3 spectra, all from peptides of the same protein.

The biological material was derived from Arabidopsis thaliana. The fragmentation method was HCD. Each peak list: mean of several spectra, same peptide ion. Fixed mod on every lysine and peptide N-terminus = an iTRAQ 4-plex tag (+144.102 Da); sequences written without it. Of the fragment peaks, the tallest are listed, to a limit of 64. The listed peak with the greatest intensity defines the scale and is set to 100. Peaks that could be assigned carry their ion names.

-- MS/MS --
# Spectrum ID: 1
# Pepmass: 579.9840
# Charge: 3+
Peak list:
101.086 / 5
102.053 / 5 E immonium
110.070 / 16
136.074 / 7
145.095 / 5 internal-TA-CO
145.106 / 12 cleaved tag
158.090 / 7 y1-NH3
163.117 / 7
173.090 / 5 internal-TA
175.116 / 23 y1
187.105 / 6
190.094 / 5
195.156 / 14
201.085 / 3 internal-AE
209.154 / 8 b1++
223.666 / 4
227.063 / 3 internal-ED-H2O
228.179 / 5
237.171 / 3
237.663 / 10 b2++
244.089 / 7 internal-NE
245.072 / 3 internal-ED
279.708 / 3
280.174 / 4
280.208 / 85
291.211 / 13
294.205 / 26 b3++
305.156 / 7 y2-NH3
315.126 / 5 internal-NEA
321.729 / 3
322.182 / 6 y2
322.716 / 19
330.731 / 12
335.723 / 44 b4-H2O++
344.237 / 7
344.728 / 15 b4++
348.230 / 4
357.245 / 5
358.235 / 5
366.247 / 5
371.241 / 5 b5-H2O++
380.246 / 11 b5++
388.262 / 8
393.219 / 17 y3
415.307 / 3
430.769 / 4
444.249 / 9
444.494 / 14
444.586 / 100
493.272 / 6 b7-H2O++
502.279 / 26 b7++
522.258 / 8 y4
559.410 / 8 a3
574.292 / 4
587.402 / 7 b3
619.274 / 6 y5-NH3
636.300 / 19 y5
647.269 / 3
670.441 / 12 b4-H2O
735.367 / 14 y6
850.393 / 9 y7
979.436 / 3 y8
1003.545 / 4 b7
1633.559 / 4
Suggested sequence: KGLTAEDVNEAFR
Posterior probability: 99%
Runners-up: none close

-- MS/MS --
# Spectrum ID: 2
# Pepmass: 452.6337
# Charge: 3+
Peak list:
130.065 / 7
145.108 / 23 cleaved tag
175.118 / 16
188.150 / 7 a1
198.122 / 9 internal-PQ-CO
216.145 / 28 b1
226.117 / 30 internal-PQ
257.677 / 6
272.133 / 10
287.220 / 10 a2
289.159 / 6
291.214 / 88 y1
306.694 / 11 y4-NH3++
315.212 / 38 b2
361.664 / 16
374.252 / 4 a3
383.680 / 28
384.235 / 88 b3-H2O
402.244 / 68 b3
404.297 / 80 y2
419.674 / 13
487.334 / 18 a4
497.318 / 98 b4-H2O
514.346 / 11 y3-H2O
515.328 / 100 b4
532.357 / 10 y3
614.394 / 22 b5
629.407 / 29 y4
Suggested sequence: AVSLVLPQLK
Posterior probability: 99%
Runners-up: none close

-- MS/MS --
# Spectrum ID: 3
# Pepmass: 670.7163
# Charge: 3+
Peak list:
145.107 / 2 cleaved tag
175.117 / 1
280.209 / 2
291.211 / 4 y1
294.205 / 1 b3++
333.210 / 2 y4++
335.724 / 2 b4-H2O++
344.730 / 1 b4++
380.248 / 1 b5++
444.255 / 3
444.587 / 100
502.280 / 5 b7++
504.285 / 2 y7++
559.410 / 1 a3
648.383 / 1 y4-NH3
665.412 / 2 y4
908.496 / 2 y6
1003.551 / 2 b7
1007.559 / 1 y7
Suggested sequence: KGLTAEDVNEAFRK
Posterior probability: 99%
Runners-up: none close

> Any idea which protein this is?
Glyceraldehyde-3-phosphate dehydrogenase GAPB, chloroplastic (GAPB, P25857).

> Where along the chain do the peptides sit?
AVSLVLPQLK (298-307), KGLTAEDVNEAFR (334-346), KGLTAEDVNEAFRK (334-347).

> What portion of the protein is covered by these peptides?
24 of 447 residues, which is 5%.